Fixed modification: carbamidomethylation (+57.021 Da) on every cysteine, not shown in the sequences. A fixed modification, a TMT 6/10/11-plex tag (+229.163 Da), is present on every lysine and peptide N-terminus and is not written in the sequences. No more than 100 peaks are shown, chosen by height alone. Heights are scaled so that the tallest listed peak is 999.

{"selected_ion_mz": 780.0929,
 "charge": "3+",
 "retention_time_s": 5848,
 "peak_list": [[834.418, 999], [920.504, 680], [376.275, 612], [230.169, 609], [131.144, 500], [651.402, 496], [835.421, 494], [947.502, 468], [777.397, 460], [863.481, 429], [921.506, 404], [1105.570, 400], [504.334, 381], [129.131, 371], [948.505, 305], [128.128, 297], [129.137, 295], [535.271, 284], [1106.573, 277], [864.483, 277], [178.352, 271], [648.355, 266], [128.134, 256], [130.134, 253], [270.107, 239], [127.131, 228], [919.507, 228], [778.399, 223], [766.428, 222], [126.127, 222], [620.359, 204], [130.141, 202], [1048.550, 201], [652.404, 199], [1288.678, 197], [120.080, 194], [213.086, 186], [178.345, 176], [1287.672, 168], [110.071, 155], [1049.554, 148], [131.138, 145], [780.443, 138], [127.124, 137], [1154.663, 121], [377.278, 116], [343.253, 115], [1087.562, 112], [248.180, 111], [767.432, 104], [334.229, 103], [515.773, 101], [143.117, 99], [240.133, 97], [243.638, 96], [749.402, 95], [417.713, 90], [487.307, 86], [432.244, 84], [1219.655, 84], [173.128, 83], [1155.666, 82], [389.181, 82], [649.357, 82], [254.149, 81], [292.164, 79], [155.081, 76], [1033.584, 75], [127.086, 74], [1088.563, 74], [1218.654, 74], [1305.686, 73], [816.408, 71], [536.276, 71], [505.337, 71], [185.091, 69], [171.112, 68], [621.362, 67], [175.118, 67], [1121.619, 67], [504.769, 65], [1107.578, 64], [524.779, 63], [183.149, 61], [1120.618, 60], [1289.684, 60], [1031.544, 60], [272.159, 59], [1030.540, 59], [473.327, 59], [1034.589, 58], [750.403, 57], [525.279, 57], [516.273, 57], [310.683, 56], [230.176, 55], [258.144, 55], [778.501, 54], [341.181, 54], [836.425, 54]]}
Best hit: SW[Dioxidation]IEGLTGLSIGPDFQK
P(correct): 90%
Competing matches: none in contention
Elemental formula: C101[13C]8H170N22[15N]2O32; Calculated mass: 2337.2622 Da; Intensity explained: 87%; From protein: Calponin-2 (Cnn2, Q08093); Residues: 36-52; Species: Mus musculus
Annotated peaks: 120.080: F immonium; 126.127: reporter ion; 127.086: internal-GP-CO; 127.124: reporter ion; 127.131: reporter ion; 128.128: reporter ion; 128.134: reporter ion; 129.131: reporter ion; 129.137: reporter ion; 130.134: reporter ion; 130.141: reporter ion; 131.138: reporter ion; 131.144: reporter ion; 143.117: internal-GL-CO; 155.081: internal-GP; 171.112: internal-GL; 185.091: internal-PD-CO; 213.086: internal-PD; 230.169: whole tag; 240.133: internal-GLS-H2O; 254.149: internal-GLT-H2O; 258.144: internal-GLS; 270.107: internal-GPD; 272.159: internal-GLT; 376.275: y1; 377.278: y1 M+1; 432.244: y5++; 487.307: y2-NH3; 504.334: y2; 505.337: y2 M+1; 535.271: b2; 536.276: b2 M+1; 620.359: a3; 621.362: a3 M+1; 648.355: b3; 649.357: b3 M+1; 651.402: y3; 652.404: y3 M+1; 749.402: y4-NH3; 750.403: y4-NH3 M+1; 766.428: y4; 767.432: y4 M+1; 777.397: b4; 778.399: b4 M+1; 816.408: b5-H2O; 834.418: b5; 835.421: b5 M+1; 836.425: b5 M+2; 863.481: y5; 864.483: y5 M+1; 919.507: a6; 920.504: y6; 921.506: y6 M+1; 947.502: b6; 948.505: b6 M+1; 1030.540: b7-H2O; 1031.544: b7-H2O M+1; 1033.584: y7; 1034.589: y7 M+1; 1048.550: b7; 1049.554: b7 M+1; 1087.562: b8-H2O; 1088.563: b8-H2O M+1; 1105.570: b8; 1106.573: b8 M+1; 1107.578: b8 M+2; 1120.618: y8; 1121.619: y8 M+1; 1218.654: b9; 1219.655: b9 M+1; 1287.672: b10-H2O; 1288.678: b10-H2O M+1; 1289.684: b10-H2O M+2; 1305.686: b10

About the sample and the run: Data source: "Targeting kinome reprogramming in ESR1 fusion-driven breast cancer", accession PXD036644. Species listed for the study: Homo sapiens and Mus musculus. The sample: material: patient-derived xenograft tumor; clinical group: ER-positive breast cancer; fraction: 05. Proteins were digested with trypsin. Which instrument and fragmentation? LTQ Orbitrap and HCD.